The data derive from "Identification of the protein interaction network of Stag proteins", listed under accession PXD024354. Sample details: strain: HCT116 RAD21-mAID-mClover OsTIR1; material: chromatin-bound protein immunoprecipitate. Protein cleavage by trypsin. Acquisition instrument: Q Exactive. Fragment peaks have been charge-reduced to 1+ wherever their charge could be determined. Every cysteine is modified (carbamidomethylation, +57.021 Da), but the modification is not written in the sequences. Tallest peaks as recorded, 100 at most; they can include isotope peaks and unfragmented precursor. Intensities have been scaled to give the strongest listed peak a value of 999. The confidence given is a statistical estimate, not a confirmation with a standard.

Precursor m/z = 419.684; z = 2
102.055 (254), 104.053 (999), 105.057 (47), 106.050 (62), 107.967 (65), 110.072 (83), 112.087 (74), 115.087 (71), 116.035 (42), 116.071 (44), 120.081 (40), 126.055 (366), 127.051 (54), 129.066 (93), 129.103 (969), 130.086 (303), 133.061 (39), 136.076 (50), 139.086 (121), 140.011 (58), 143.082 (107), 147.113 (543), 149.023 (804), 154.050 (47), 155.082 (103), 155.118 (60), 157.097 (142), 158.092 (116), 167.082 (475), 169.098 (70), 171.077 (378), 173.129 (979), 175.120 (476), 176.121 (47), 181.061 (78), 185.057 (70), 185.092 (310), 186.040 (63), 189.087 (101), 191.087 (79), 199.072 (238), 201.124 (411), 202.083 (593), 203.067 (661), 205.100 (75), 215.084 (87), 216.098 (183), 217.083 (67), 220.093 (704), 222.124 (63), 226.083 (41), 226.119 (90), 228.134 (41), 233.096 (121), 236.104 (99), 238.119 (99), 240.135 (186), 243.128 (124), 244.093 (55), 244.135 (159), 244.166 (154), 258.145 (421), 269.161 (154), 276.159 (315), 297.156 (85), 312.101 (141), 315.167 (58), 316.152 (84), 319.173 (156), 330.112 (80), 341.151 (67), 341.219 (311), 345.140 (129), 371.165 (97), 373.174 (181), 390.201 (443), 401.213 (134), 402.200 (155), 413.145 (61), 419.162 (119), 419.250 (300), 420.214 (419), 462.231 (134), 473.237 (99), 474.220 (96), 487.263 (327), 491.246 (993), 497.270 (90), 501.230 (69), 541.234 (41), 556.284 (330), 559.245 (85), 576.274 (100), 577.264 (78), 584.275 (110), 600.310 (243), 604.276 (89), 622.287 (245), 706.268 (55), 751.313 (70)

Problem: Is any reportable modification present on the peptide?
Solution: Nope.

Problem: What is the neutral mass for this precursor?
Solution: (m/z − 1.00728) × 2 = 837.353 Da.

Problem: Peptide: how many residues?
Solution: 7 residues long.

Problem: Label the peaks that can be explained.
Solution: 147.113 y1; 276.159 y2; 390.201 y3; 491.246 y4; 622.287 y5; 217.083 b2; 129.103 y1-H2O; 130.086 y1-NH3; 258.145 y2-H2O; 373.174 y3-NH3; 473.237 y4-H2O; 474.220 y4-NH3; 604.276 y5-H2O; 199.072 b2-H2O; 330.112 b3-H2O; 102.055 a1; 189.087 a2; 345.140 internal-TNE; 104.053 M immonium; 105.057 M immonium+i

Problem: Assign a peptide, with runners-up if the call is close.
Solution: ESMTNEK
Confidence in the match: confident